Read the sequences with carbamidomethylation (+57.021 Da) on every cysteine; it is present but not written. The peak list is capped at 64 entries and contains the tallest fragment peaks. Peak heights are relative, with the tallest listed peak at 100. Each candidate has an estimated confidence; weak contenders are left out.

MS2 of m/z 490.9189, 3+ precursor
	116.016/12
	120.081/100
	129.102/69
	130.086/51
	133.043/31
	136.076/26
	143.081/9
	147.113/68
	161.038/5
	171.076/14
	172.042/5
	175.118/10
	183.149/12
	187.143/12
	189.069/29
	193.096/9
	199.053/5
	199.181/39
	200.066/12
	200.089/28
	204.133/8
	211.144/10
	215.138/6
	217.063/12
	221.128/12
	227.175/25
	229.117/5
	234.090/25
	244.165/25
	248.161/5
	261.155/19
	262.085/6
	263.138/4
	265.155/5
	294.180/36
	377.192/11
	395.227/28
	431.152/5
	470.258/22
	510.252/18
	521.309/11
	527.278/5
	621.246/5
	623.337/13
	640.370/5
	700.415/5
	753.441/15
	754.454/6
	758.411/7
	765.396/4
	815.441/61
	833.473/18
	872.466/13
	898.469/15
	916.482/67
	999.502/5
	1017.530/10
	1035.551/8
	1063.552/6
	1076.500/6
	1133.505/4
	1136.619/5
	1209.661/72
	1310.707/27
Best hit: CTGYRPILDTFK
Confidence: confident
Close rivals: -
Modified residues: only the fixed ones | Formula: C66H103N17O19S | Calculated monoisotopic mass: 1469.7337 Da | Precursor mass error: +0.8 ppm | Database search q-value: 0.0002 | Taxon: Apis mellifera | Stretches of unproven order: G3-R5, P6-I7
Peak labels: 120.081 is immonium F, 129.102 is y1-H2O+, 130.086 is y1-NH3+, 133.043 is a1+, 136.076 is immonium Y, 147.113 is y1+, 183.149 is internal PI-CO, 199.181 is internal IL-CO, 211.144 is internal PI, 227.175 is internal IL, 229.117 is internal LD, 234.090 is a2+, 262.085 is b2+, 294.180 is y2+, 377.192 is internal GYR, 395.227 is y3+, 510.252 is y4+, 621.246 is b5-NH3+, 623.337 is y5+, 833.473 is y7+, 1076.500 is b9+, 1209.661 is y10+, 1310.707 is y11+

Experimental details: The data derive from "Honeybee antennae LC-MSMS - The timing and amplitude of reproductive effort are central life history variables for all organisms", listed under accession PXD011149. Species of origin: Apis mellifera. Proteins were proteolysed with trypsin. Source instrument: Q Exactive.